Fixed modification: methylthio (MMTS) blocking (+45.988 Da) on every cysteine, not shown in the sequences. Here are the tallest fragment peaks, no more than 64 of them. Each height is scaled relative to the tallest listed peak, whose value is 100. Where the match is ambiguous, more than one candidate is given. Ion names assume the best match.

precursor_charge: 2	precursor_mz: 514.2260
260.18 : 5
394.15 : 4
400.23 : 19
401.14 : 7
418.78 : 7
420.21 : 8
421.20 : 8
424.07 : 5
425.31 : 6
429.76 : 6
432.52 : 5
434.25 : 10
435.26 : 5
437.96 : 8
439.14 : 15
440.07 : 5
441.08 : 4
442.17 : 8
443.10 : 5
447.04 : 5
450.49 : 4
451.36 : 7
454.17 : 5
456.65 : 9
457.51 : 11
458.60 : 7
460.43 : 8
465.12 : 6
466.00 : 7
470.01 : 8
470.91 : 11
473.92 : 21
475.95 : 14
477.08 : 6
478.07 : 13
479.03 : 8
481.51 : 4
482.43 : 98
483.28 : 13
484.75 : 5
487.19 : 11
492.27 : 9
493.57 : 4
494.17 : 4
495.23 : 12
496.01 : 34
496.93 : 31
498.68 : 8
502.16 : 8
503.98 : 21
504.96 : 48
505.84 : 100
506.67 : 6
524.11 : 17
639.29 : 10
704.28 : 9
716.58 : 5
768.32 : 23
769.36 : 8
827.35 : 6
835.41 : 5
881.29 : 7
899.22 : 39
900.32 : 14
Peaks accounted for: 524.11 [y4] | 639.29 [y5 +D] | 768.32 [y6 +E] | 899.22 [y7 +M] | 260.18 [b2 +KM] | 503.98 [b4 +ED] | 487.19 [b4-NH3] | 504.96 [parent-H2O^2] | 769.36 [y6+i] | 900.32 [y7+i]
Ranked matches:
1) KMEDEM[+15.9949]TK	99%
Molecular formula: C40H70N10O17S2
Monoisotopic mass: 1026.4362 Da
Precursor error: +1.2 ppm
Backbone bonds with an ion: 4 of 7
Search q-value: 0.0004
From protein: SHSP domain-containing protein (BEMITA_LOCUS8187, A0A9P0F2N6)
Location: 36-43

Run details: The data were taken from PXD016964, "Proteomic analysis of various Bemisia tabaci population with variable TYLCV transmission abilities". Biological source: Bemisia tabaci. Conditions of this sample: material: whole adult insects; medium: cotton seedlings. Digestion was done with trypsin. Instrument of acquisition: LTQ Orbitrap Velos. Fragments were measured at unit resolution, so match them within 0.5 m/z.